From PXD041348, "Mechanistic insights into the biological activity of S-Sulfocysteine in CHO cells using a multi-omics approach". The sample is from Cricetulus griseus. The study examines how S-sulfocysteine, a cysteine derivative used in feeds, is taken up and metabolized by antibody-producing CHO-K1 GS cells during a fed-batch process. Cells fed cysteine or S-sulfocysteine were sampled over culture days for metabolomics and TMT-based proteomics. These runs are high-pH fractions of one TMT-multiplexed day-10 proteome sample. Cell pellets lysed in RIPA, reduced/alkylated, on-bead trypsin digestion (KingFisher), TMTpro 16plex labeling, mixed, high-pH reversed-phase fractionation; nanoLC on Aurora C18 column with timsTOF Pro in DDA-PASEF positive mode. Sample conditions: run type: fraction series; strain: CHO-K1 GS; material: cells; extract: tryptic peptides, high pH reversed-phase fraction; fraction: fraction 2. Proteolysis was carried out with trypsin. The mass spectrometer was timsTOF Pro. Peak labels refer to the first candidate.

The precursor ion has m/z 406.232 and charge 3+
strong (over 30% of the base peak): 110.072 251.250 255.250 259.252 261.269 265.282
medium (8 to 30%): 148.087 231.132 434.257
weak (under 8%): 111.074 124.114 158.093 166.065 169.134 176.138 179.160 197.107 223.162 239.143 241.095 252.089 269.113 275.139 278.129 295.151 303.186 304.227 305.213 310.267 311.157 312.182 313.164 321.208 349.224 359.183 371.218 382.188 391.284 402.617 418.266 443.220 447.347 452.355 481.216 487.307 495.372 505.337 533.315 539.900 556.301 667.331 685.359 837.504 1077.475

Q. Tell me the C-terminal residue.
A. Arginine, symbol R.

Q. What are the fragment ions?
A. y_2 +HR at 312.182, y_3 +M at 443.220, y_4 +L at 556.301, b_1 +[TMTpro]-E at 434.257, b_2 +V at 533.315, y_1-NH3 at 158.093, y_2-NH3 at 295.151, y_5-NH3 at 667.331, a_2 at 505.337, int LMH at 382.188, imm. H at 110.072, cleaved tag at 305.213, imm. H 13C at 111.074

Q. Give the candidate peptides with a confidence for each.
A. [TMTpro]-EVQLMHR
Certainty: 98%
Not ruled out: nothing close